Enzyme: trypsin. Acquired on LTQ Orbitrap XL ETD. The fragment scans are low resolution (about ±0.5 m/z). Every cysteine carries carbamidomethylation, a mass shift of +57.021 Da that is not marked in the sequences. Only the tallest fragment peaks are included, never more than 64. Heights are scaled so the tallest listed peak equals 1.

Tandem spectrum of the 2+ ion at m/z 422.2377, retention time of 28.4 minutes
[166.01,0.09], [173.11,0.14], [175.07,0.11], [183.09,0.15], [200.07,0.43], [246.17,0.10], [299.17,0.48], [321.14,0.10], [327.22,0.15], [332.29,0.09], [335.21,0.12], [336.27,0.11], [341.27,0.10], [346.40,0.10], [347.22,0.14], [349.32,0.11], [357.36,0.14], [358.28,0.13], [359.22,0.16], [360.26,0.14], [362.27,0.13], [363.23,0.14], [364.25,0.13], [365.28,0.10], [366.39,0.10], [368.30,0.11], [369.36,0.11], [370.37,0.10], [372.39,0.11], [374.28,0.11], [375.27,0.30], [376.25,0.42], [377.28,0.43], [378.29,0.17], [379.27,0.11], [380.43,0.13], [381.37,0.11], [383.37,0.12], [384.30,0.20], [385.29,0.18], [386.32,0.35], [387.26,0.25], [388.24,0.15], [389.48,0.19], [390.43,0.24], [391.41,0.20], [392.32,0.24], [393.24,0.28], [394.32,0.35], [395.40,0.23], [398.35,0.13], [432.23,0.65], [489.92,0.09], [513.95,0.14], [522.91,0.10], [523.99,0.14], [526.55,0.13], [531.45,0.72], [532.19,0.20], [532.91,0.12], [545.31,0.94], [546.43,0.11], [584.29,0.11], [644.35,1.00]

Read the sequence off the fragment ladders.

The neutral mass of the precursor (m/z 422.2377, 2+) is 842.461 Da.

y ions: C-terminus first, starting mass water plus a proton (19.018):
y1 175.07: +156.05 = R
y2 246.17: +71.10 = A
y3 375.27: +129.10 = E
y4 432.23: +56.96 = G
y5 545.31: +113.08 = L/I
y6 644.35: +99.04 = V
Between the last y ion and the whole peptide (MH+): 199.12 = possibly A + K/Q (order not shown)

From a start of one proton (1.007), the b ions read from the N-terminal end:
b2 200.07: +199.06 = possibly A + K/Q (order not shown)
b3 299.17: +99.10 = V

That gives {199.06}VLGEAR; these steps do not settle the rest. Leu and Ile weigh the same, so both are written L.

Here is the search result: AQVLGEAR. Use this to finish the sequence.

199.06 = AQ (calculated 199.096)
The peptide's calculated mass is 842.461 Da.

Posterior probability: 0.99
Ion assignments: y1 175.07 | b2-NH3 183.09 | b2 200.07 | y2 246.17 | b3 299.17 | y3 375.27 | y4 432.23 | y5 545.31 | y5 isotope 546.43 | y6 644.35